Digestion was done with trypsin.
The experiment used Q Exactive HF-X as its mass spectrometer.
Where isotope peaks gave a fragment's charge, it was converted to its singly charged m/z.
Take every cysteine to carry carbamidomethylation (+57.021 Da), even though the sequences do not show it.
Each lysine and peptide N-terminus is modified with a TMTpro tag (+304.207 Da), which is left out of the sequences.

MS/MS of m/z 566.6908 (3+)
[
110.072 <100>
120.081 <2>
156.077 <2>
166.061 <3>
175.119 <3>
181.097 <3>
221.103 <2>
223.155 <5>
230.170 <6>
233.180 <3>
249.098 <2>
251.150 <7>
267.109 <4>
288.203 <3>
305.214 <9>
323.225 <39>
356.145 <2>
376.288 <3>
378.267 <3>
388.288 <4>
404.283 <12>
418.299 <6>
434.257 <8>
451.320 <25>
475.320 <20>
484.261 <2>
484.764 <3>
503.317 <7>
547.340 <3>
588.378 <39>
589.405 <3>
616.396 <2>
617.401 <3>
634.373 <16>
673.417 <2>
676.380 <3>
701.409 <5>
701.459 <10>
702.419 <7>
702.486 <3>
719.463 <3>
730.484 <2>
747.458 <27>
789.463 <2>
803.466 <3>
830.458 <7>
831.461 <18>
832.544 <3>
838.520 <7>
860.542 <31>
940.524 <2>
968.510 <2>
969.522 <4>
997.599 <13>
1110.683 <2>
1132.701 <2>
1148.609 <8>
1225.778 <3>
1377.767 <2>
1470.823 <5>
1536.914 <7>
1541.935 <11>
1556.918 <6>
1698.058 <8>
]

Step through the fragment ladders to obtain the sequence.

The neutral mass calculated from the precursor m/z 566.6908 and charge 3+ is 1697.051 Da.

Here is the y series, read from the C-terminus and starting from water plus a proton (19.018):
y1 451.320: +432.302 = K(+304.21)
y2 588.378: +137.058 = H
y3 701.459: +113.081 = L/I
y4 838.520: +137.061 = H
Interval from the last y ion to the full peptide (MH+): 859.54 = a gap (residues unknown)

b series from the N-terminal end, starting value H+ (1.007):
b1 418.299: +417.292 = L/I with the terminal +304.21
b3 634.373: +216.074 = possibly D + T, or E + S (order not shown)
b4 747.458: +113.085 = L/I
b5 860.542: +113.084 = L/I
b6 997.599: +137.057 = H
b7 1110.683: +113.084 = L/I
Going from the last b ion to the whole peptide (MH+ minus water): 569.36 = possibly H + K(+304.21) (order not shown)

Combined: L[216.074]LLHLHK. These steps give only the mass of each gap. L stands for leucine or isoleucine, which have the same mass.

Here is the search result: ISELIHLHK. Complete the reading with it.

216.074: SE, 216.075 by calculation
Calculated mass 1697.049 Da; observed 1697.051 Da.

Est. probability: 99%
Ion assignments: 451.320 -> y1 | 588.378 -> y2 | 701.459 -> y3 | 838.520 -> y4 | 418.299 -> b1 | 634.373 -> b3 | 747.458 -> b4 | 860.542 -> b5 | 997.599 -> b6 | 1110.683 -> b7 | 719.463 -> a4 | 832.544 -> a5 | 1698.058 -> precursor | 223.155 -> IH-CO internal | 251.150 -> IH internal | 110.072 -> imm(H) | 305.214 -> cleaved tag